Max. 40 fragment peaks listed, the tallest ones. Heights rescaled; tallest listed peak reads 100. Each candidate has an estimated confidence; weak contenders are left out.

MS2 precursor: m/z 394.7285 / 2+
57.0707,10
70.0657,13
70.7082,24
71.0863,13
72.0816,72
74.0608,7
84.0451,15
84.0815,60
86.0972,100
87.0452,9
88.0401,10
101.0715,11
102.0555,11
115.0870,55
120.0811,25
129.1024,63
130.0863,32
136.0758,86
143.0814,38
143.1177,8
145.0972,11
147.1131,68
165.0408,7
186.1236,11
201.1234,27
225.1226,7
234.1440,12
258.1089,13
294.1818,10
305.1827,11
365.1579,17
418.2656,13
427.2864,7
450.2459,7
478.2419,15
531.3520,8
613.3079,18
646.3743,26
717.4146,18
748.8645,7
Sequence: AADILASK
Certainty: 99%
Lower-ranked matches: none in contention
Mods: none
Elemental formula: C34H61N9O12
Precursor mass error: -1.9 ppm
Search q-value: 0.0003
Organism: Flavobacterium johnsoniae
Order not shown by the fragments: none
Identified fragments:
| m/z | ion |
|---|---|
| 84.0815 | imm. K-NH3 |
| 86.0972 | imm. L/I |
| 88.0401 | imm. D |
| 115.0870 | a2 |
| 129.1024 | y1-H2O |
| 130.0863 | y1-NH3 |
| 143.0814 | b2 |
| 147.1131 | y1 |
| 201.1234 | y4-NH3++ |
| 234.1440 | y2 |
| 258.1089 | b3 |
| 305.1827 | y3 |
| 418.2656 | y4 |
| 531.3520 | y5 |
| 646.3743 | y6 |
| 717.4146 | y7 |

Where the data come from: Organism: Flavobacterium johnsoniae. Recorded for this sample: strain: CJ1827 (streptomycin-resistant derivative of ATCC 17061); material: cell lysate; medium: Casitone Yeast Extract (CYE); extract: anti-GFP co-immunoprecipitation after DSSO cross-linking. Peptides were generated by digestion with trypsin. The experiment used Q Exactive Plus as its mass spectrometer. Peaks come from MaxQuant's processed lists, in which most multiply charged fragments are given as 1+.